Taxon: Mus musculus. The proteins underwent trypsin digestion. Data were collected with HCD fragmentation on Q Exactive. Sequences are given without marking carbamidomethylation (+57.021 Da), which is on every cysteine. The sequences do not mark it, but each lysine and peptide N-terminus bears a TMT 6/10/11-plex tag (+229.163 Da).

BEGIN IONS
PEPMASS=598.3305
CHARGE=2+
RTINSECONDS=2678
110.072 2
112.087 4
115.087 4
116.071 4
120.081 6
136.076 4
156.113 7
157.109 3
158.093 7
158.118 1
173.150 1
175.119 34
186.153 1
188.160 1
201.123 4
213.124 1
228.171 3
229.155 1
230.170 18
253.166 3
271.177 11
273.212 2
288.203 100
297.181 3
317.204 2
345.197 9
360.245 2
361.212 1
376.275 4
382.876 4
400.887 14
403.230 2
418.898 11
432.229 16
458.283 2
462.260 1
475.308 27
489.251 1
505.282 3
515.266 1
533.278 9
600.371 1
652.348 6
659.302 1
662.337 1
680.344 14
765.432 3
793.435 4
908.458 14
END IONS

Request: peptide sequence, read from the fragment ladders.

The precursor sits at m/z 598.3305 with charge 2+, so the neutral mass is 1194.646 Da.

The y-ion series, read from the C-terminus, with a start of 19.018 (water plus a proton):
y1 175.119: +156.101 = R
y2 288.203: +113.084 = L/I
y3 403.230: +115.027 = a gap consistent with D
Subtracting the last y ion from MH+: 792.42 = an unassigned stretch

With a proton (1.007) as the starting point, the b ladder from the N-terminus reads:
b1 317.204: +316.197 = S with the terminal +229.16
b2 432.229: +115.025 = D
b3 533.278: +101.049 = T
b4 680.344: +147.066 = F
b5 793.435: +113.091 = L/I
b6 908.458: +115.023 = a gap consistent with D
Beyond the last b ion, up to the whole peptide (MH+, less water): 269.19 = a gap (could be L/I + R, in either order)

Sequence with mass gaps: SDTFL<gap 115.023>LR. Each L may be isoleucine.

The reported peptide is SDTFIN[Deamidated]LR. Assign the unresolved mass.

The gap of 115.023 is N[Deamidated], calculated 115.027.
The whole peptide comes to 1194.645 Da, against 1194.646 measured.

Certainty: 99%
What each peak is:
- y1 +R, 175.12
- y2 +L, 288.20
- y3 +N[Deamidated], 403.23
- b1 +S, 317.20
- b2 +D, 432.23
- b3 +T, 533.28
- b4 +F, 680.34
- b5 +I, 793.44
- b6 +N[Deamidated], 908.46
- y1-H2O, 157.11
- y1-NH3, 158.09
- y2-NH3, 271.18
- b3-H2O, 515.27
- b4-H2O, 662.34
- a3, 505.28
- a4, 652.35
- a5, 765.43
- imm. R-NH3, 112.09
- imm. F, 120.08
- cleaved tag, 230.17